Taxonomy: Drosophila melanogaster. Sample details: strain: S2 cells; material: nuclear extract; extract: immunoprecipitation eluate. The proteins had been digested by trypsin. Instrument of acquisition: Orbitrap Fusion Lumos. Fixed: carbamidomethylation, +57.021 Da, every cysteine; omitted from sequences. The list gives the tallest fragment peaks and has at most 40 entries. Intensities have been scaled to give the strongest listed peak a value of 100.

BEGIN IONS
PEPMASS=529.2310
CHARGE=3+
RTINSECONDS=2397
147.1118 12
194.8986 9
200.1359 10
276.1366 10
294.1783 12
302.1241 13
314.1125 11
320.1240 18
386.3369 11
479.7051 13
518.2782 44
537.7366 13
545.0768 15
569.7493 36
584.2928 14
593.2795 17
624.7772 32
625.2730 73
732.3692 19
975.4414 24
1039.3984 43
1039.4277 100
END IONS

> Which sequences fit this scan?
DGFQVCM(ox)DVSHFK (0.99)

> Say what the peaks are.
147.1118  y(1)+
294.1783  y(2)+
518.2782  y(4)+
732.3692  y(6)+
1039.4277  y(8)+
569.7493  y(9)++
320.1240  b(3)+
624.7772  y(10)-H2O++
625.2730  y(10)-NH3++

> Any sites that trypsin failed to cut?
Zero missed sites.

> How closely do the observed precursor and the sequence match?
The error is +0.7 ppm, given a calculated m/z of 529.2306.